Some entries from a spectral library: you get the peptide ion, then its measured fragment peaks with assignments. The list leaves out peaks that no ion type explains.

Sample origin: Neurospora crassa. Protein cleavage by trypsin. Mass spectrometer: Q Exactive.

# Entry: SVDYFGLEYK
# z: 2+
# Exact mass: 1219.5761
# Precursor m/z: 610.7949
m/z Int. label
120.0810 0.29 imm. F
129.1030 0.25 y1-H2O
130.0870 0.07 y1-NH3
136.0760 0.36 imm. Y
147.1130 0.13 y1
159.1130 1.00 a2
169.0980 0.07 b2-H2O
187.1080 0.20 b2
300.1550 0.06 int(GLE)
302.1350 0.12 b3
310.1770 0.16 y2
368.1600 0.05 int(YFG)
421.2090 0.10 y3-H2O
439.2230 0.05 y3
483.1870 0.06 int(DYFG)
756.3940 0.09 y6
1034.4890 0.07 y8
//
Conf.: 0.99

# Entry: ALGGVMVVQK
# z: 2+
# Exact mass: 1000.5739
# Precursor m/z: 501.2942
m/z Int. label
101.0720 0.03 imm. Q
104.0530 0.03 imm. M
129.1030 0.79 y1-H2O
130.0870 0.13 y1-NH3
147.1140 0.16 y1
157.1340 1.00 a2
185.1290 0.19 b2
214.1190 0.17 int(GGV)
228.1350 0.13 int(LGG)
257.1620 0.11 y2-H2O
258.1450 0.19 y2-NH3
271.1770 0.07 a4
275.1720 0.11 y2
299.1710 0.06 b4
327.2030 0.02 int(VVQ)
345.1590 0.19 int(GGVM)
374.2400 0.21 y3
473.3090 0.09 y4
604.3510 0.10 y5
817.4600 0.21 y8
//
Conf.: 0.99

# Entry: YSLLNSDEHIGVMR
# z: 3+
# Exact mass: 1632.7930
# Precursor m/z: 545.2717
m/z Int. label
102.0560 0.03 imm. E
110.0720 0.18 imm. H
136.0760 1.00 imm. Y
143.1180 0.16 int(IG-CO)
171.1130 0.25 int(IG)
173.1290 0.18 int(SL-CO)
175.1190 0.14 y1
183.1130 0.03 int(SL-H2O)
201.1240 0.11 int(SL)
202.0830 0.06 int(NS)
223.1090 0.24 a2
228.1340 0.03 int(LN)
233.0920 0.10 b2-H2O
251.1030 0.24 b2
270.1810 0.03 int(IGV)
306.1580 0.07 y2
346.1770 0.07 b3-H2O
356.7000 0.03 y6 2+
401.2200 0.03 int(IGVM)
405.2280 0.02 y3
462.2500 0.36 y4
522.2540 0.05 y9 2+
575.3330 0.19 y5
579.2710 0.06 y10 2+
635.8150 0.02 y11 2+
712.3880 0.16 y6
841.4260 0.09 y7
956.4580 0.08 y8
1043.4840 0.07 y9
1157.5210 0.07 y10
//
Conf.: 0.99